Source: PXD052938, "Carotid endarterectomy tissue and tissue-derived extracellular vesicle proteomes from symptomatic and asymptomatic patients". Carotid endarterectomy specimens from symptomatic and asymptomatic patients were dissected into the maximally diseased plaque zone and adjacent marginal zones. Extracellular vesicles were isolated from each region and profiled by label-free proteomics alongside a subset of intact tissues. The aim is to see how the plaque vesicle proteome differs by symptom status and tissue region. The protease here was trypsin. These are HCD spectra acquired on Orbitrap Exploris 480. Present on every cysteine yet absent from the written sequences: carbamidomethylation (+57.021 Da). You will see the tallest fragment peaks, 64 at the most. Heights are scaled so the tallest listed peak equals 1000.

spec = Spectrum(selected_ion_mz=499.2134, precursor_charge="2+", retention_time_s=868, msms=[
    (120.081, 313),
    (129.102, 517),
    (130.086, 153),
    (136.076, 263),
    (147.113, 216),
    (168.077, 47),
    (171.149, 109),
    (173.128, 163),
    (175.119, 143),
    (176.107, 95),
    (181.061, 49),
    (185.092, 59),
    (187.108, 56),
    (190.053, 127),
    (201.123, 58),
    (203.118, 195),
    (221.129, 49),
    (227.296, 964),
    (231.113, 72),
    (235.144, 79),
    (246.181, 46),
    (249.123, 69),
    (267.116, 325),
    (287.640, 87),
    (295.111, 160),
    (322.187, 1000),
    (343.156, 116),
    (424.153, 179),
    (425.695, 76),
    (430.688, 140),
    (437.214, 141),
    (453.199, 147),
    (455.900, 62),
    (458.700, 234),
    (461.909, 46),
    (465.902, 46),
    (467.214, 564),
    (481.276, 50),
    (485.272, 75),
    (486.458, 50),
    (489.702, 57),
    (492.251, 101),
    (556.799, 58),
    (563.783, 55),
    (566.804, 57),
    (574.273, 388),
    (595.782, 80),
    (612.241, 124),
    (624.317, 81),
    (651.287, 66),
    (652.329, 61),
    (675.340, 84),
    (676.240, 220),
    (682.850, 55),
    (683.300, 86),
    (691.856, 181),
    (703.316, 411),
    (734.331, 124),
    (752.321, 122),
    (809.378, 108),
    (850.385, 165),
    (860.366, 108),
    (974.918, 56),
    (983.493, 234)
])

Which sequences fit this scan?
M[Oxidation]FEHDFR
Estimated probability: 99%

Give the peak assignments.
[(120.081, "immonium F"), (175.119, "y1"), (231.113, "b2-CH4SO"), (267.116, "a2"), (287.640, "y4++"), (295.111, "b2"), (322.187, "y2"), (343.156, "y5-H2O++"), (424.153, "b3"), (425.695, "y6++"), (437.214, "y3"), (467.214, "precursor-CH4SO++"), (574.273, "y4"), (612.241, "b5-CH4SO"), (676.240, "b5"), (703.316, "y5"), (850.385, "y6")]

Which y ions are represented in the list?
y1, y2, y3, y4, y5 and y6.

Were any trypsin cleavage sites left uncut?
Count: 0.

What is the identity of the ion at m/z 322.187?
The signal at m/z 322.187 is annotated y2: the last 2 residues (FR), charge 1+.